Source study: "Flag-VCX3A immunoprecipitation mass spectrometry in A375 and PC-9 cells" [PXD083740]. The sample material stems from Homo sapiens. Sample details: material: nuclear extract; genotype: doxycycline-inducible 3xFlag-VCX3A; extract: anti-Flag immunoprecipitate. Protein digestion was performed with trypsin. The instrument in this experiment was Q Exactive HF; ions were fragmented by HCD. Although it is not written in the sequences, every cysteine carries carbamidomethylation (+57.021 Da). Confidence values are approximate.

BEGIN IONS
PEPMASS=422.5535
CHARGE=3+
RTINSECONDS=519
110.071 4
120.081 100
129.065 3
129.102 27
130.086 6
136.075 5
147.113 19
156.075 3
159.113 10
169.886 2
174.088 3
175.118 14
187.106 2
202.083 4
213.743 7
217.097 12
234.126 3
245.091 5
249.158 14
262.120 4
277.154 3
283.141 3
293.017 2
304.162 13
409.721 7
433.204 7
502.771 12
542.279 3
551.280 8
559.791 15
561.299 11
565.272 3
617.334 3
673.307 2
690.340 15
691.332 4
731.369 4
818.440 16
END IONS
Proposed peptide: FNSVKEKEER (almost certain, 99%)
Elemental formula: C54H88N16O19 | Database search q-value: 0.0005 | From protein: Structural maintenance of chromosomes protein 3 (SMC3, Q9UQE7) | Location: 351-360 | Neutral mass: 1264.639 Da | Order not fixed by the main ion series: S3-V4
Assigned peaks:
120.081	Imm-F
159.113	int(SV-CO)
174.088	int(NS-CO)
175.118	y1
187.106	int(SV)
202.083	int(NS)
234.126	a2
245.091	b2-NH3
262.120	b2
304.162	y2
409.721	y6 2+
433.204	y3
502.771	y8 2+
551.280	y9-NH3 2+
559.791	y9 2+
561.299	y4
673.307	y5-NH3
690.340	y5
818.440	y6